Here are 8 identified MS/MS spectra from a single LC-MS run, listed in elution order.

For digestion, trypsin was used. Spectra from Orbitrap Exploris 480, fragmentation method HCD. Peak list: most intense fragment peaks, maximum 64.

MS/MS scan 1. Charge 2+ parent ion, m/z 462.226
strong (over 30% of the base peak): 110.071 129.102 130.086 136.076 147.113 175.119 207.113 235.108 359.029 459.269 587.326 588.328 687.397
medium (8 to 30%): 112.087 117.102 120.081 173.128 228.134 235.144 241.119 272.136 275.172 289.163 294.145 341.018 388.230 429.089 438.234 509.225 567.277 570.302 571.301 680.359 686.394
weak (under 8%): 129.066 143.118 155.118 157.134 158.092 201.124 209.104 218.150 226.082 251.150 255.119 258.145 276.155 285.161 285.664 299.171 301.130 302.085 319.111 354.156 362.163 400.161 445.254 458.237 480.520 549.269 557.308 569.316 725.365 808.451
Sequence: ENLEYGAK
Reliability: confident, 99%
Elemental formula: C40H62N10O15; Order not shown by the fragments: E1-N2
Annotated peaks: 147.113 y1+; 218.150 y2+; 275.172 y3+; 438.234 y4+; 567.277 y5+; 680.359 y6+; 129.102 y1-H2O+; 130.086 y1-NH3+; 201.124 y2-NH3+; 258.145 y3-NH3+; 549.269 y5-H2O+; 226.082 b2-H2O+; 136.076 Imm-Y
Likely co-fragmented peptide: AYVQAVNR/2 at m/z 460.75, with 175.119 y1+; 235.108 b2+; 289.163 y2+; 388.230 y3+; 459.269 y4+; 587.326 y5+; 686.394 y6+

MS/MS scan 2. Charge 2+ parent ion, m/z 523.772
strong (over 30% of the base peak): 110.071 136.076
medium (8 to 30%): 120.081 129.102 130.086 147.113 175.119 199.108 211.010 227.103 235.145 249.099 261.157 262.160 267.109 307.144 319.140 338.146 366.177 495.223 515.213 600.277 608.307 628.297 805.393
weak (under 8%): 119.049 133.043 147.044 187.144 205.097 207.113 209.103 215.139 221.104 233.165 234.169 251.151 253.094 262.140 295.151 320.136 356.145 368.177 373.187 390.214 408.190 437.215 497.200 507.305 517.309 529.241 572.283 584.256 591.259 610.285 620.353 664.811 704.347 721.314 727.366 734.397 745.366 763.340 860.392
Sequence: AGITIDDVDK
Reliability: probable, 90%
Elemental formula: C44H75N11O18; Order not shown by the fragments: A1-I3, D6-V8
Annotated peaks: 147.113 y1+; 262.140 y2+; 591.259 y5+; 704.347 y6+; 805.393 y7+; 129.102 y1-H2O+; 130.086 y1-NH3+

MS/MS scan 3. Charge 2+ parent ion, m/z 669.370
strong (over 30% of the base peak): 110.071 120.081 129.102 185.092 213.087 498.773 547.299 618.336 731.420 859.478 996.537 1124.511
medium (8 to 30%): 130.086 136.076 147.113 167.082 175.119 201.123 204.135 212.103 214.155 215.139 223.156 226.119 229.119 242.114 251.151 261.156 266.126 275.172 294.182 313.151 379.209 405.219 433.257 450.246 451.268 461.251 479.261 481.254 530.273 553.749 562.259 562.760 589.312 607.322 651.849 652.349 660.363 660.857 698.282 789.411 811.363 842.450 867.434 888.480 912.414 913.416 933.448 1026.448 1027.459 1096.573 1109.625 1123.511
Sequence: EVLHQLAPQFR
Reliability: confident, 99%
Elemental formula: C61H96N18O16; Order not shown by the fragments: E1-V2, Q9-F10
Annotated peaks: 175.119 y1+; 450.246 y3+; 547.299 y4+; 618.336 y5+; 731.420 y6+; 859.478 y7+; 996.537 y8+; 498.773 y8++; 1109.625 y9+; 229.119 b2+; 479.261 b4+; 607.322 b5+; 530.273 y4-NH3+; 842.450 y7-NH3+; 461.251 b4-H2O+; 589.312 b5-H2O+; 201.123 a2+; 451.268 a4+; 660.363 parent-H2O++; 660.857 parent-NH3++; 223.156 int. LH-CO; 226.119 int. PQ; 251.151 int. LH; 266.126 int. HQ; 379.209 int. LHQ; 110.071 Imm-H; 120.081 Imm-F

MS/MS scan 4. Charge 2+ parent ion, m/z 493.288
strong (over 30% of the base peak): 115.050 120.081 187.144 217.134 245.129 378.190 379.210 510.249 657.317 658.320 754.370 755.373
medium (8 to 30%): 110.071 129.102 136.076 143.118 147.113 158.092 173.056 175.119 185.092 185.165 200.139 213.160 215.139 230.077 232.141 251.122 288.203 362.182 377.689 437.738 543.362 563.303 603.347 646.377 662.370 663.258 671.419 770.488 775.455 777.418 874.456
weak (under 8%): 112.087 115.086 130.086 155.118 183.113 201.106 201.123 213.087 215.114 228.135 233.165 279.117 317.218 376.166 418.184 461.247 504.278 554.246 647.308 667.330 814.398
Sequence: IDQILDLR
Reliability: probable, 90%
Elemental formula: C43H76N12O14; Order not shown by the fragments: I1-D6
Annotated peaks: 175.119 y1+; 288.203 y2+; 158.092 y1-NH3+; 201.123 a2+; 112.087 Imm-R-NH3
Likely co-fragmented peptide: GGDPFMFGR/2 at m/z 492.22, with 115.050 b2+; 230.077 b3+; 232.141 y2+; 379.210 y3+; 510.249 y4+; 657.317 y5+; 754.370 y6+

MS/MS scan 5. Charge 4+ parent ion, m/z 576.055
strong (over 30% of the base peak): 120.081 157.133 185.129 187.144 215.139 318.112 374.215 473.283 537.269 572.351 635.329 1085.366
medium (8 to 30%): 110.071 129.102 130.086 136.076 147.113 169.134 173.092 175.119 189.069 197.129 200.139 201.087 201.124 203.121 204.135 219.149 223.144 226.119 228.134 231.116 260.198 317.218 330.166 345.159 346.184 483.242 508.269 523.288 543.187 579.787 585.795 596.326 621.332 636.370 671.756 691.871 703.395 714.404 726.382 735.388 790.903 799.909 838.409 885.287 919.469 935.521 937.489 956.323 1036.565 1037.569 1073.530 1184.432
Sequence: MVNIAVHGHNPVLSEMVVGAAR
Reliability: confident, 99%
Elemental formula: C99H165N31O28S2; Order not shown by the fragments: M1-V2, I4-N10, G19-A21
Annotated peaks: 175.119 y1+; 374.215 y4+; 473.283 y5+; 572.351 y6+; 703.395 y7+; 919.469 y9+; 231.116 b2+; 345.159 b3+; 1073.530 b10+; 537.269 b10++; 585.795 b11++; 635.329 b12++; 691.871 b13++; 735.388 b14++; 799.909 b15++; 508.269 y10-NH3++; 726.382 b14-H2O++; 790.903 b15-H2O++; 203.121 a2+; 157.133 int. IA-CO; 169.134 int. PV-CO; 185.129 int. IA; 197.129 int. PV; 200.139 int. NI-CO; 201.124 int. LS; 228.134 int. NI; 330.166 int. LSE; 110.071 Imm-H

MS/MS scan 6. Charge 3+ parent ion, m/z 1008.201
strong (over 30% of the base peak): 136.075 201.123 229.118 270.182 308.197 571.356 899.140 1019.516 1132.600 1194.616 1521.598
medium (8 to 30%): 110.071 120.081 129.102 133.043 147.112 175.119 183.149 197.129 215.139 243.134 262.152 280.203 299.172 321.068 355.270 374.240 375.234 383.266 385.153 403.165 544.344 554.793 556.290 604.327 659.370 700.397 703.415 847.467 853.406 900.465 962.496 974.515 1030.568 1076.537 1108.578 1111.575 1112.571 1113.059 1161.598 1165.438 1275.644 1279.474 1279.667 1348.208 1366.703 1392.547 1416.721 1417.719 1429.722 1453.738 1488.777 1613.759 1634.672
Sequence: EVVPPIPGIQYQNVYTLHSLDDAVNIK
Reliability: probable, 90%
Elemental formula: C138H216N34O42; Order not shown by the fragments: E1-V2, P4-I6, P7-V14, Y15-L17, S19-D21, N25-I26
Annotated peaks: 147.112 y1+; 374.240 y3+; 544.344 y5+; 659.370 y6+; 974.515 y9+; 1111.575 y10+; 556.290 y10++; 1488.777 y13+; 1194.616 y21++; 1348.208 y24++; 899.140 y24+++; 229.118 b2+; 1275.644 b23++; 129.102 y1-H2O+; 604.327 y11-NH3++; 1108.578 y19-H2O++; 1429.722 b26-H2O++; 201.123 a2+; 299.172 int. GIQ; 308.197 int. PPI; 110.071 Imm-H; 136.075 Imm-Y; 1112.571 y10+ iso1

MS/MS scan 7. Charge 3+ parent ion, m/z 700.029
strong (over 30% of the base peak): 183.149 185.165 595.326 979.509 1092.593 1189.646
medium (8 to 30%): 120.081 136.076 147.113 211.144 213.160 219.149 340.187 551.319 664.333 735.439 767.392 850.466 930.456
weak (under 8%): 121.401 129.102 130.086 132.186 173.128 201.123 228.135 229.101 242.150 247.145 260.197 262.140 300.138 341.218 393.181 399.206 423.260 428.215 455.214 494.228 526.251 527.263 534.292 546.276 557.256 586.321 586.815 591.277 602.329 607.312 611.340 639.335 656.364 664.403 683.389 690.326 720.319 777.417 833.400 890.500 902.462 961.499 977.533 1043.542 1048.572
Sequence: VFPMAVQYNASLIGLTMDK
Reliability: probable, 90%
Elemental formula: C95H152N22O27S2; Order not shown by the fragments: V1-F2, P3-A5, V6-N9
Annotated peaks: 147.113 y1+; 262.140 y2+; 393.181 y3+; 494.228 y4+; 607.312 y5+; 664.333 y6+; 777.417 y7+; 890.500 y8+; 977.533 y9+; 1048.572 y10+; 247.145 b2+; 546.276 b5+; 129.102 y1-H2O+; 130.086 y1-NH3+; 219.149 a2+; 120.081 Imm-F; 136.076 Imm-Y

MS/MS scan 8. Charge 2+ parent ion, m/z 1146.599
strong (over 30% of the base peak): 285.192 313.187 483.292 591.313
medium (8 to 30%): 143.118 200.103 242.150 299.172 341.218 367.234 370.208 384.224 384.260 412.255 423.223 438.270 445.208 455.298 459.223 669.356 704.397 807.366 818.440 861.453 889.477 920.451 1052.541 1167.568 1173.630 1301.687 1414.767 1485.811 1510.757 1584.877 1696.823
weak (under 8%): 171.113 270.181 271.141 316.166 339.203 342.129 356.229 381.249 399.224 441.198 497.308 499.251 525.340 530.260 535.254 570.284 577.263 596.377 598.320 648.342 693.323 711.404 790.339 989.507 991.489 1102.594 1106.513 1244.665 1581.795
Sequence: AAGIVAIDAPFVDYANIPAFEK
Reliability: confident, 99%
Elemental formula: C108H162N24O31; Order not shown by the fragments: A1-G3, P10-V12, P18-A19, F20-K22
Annotated peaks: 423.223 y3+; 591.313 y5+; 704.397 y6+; 818.440 y7+; 889.477 y8+; 1052.541 y9+; 1167.568 y10+; 1510.757 y13+; 1581.795 y14+; 1696.823 y15+; 200.103 b3+; 313.187 b4+; 412.255 b5+; 483.292 b6+; 596.377 b7+; 711.404 b8+; 285.192 a4+; 384.260 a5+; 455.298 a6+; 143.118 int. GI-CO; 171.113 int. GI; 242.150 int. AGI; 270.181 int. GIV; 299.172 int. ANI; 316.166 int. APF; 341.218 int. AGIV; 399.224 int. VAID; 445.208 int. PAFE; 459.223 int. PFVD; 693.323 int. PFVDYA